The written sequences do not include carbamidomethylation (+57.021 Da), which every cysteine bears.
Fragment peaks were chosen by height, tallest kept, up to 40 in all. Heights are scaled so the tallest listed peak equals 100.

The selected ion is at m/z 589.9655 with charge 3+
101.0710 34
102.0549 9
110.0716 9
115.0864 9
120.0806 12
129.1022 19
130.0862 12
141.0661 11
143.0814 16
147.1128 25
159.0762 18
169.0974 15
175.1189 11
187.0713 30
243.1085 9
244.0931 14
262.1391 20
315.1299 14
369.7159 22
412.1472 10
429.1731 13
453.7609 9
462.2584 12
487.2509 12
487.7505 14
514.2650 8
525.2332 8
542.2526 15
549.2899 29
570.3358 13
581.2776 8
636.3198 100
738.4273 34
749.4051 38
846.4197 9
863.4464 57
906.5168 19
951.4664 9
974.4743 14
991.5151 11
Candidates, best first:
* FENHVDGGVRDAAPGVK [0.60]
Precursor neutral mass: 1766.875 Da
Identified fragments: 102.05: imm. E, 110.07: imm. H, 120.08: imm. F, 129.10: y1-18, 130.09: y1-17, 147.11: y1
Probable second peptide in the scan: ADQNLSSSLDK (2+), giving 187.07: b2, 262.14: y2, 315.13: b3, 429.17: b4, 462.26: y4, 549.29: y5, 636.32: y6, 749.41: y7, 863.45: y8

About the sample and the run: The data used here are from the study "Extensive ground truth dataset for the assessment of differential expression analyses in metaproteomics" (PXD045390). Protein cleavage by trypsin. Data were collected with HCD fragmentation on Orbitrap Exploris 480.